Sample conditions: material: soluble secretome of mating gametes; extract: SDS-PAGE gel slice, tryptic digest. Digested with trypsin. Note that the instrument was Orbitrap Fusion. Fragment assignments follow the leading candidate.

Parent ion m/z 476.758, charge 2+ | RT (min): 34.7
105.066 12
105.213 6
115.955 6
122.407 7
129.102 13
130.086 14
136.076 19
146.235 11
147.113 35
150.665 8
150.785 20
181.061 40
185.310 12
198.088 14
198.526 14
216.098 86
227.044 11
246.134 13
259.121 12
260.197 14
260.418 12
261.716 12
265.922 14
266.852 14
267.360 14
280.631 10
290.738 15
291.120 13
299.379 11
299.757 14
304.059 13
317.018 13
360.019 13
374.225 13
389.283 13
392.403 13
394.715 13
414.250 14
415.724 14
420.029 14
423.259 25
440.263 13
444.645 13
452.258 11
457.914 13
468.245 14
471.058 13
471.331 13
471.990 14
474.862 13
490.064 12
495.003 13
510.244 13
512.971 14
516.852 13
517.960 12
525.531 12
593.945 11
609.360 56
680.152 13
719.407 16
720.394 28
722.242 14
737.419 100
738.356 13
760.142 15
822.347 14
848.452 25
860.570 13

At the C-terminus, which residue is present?
The residue is lysine (K).

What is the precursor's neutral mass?
Using (m/z − 1.00728) × 2, the mass is 951.501 Da.

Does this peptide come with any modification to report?
No reportable modification.

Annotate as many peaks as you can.
147.113 -> y1, 260.197 -> y2, 423.259 -> y3, 609.360 -> y5, 737.419 -> y6, 216.098 -> b2, 129.102 -> y1-H2O, 130.086 -> y1-NH3, 719.407 -> y6-H2O, 720.394 -> y6-NH3, 848.452 -> y7-NH3, 198.088 -> b2-H2O, 468.245 -> precursor-NH3^2, 136.076 -> Y immonium

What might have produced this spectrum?
SQQSVYLK (near certain)